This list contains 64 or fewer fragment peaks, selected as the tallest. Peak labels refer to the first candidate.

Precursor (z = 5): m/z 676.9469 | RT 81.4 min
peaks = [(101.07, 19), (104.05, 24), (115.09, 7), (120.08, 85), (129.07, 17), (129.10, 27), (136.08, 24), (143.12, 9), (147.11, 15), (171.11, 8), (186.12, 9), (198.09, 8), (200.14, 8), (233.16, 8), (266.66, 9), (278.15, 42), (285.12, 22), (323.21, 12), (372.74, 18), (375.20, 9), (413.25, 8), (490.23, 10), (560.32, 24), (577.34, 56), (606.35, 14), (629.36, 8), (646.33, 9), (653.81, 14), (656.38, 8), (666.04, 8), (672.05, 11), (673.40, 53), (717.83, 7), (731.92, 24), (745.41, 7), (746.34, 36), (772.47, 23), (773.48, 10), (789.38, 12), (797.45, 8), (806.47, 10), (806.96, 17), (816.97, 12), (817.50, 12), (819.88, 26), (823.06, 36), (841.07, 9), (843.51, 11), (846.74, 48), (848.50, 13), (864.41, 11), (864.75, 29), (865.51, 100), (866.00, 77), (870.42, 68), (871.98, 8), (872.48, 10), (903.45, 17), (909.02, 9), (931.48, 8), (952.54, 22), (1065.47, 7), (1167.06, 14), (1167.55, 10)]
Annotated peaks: Imm-Q (101.07), Imm-M (104.05), Imm-F (120.08), y1-H2O (129.10), int VA-CO (143.12), y1 (147.11), int VA (171.11), b2 (186.12), y2 (278.15), int NIF (375.20), b4 (413.25), y4 (490.23), b5 (560.32), y5 (646.33), y10 2+ (653.81), b6-NH3 (656.38), b6 (673.40), y11 2+ (717.83), y6 (745.41), y12 2+ (746.34), b7 (772.47), y19 3+ (789.38), b15-H2O 2+ (797.45), b15 2+ (806.47), y13 2+ (819.88), y20 3+ (823.06), b8 (843.51), y21 3+ (846.74), y22 3+ (870.42), b16 2+ (871.98), b16 2+ iso1 (872.48), y23 3+ (903.45), y7 (931.48)
Match: GKNIFLVAATLRPETMFGQTNC(cam)WVRPDMK, 99%
Monoisotopic mass: 3379.6992 Da
Error: -0.3 ppm
Matched intensity: 54%
Cleavages seen: 19 of 28
Neutral mass: 3379.698 Da

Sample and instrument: The sample is from Homo sapiens. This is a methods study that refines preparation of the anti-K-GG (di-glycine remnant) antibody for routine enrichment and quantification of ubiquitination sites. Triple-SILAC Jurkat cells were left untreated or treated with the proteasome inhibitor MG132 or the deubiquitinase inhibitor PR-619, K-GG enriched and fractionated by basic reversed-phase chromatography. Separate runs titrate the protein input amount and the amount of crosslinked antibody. Sample conditions: extract: K-GG peptide immunoprecipitation; dose: 10 mg protein input. The proteins were cleaved with trypsin. Precursors were fragmented using HCD.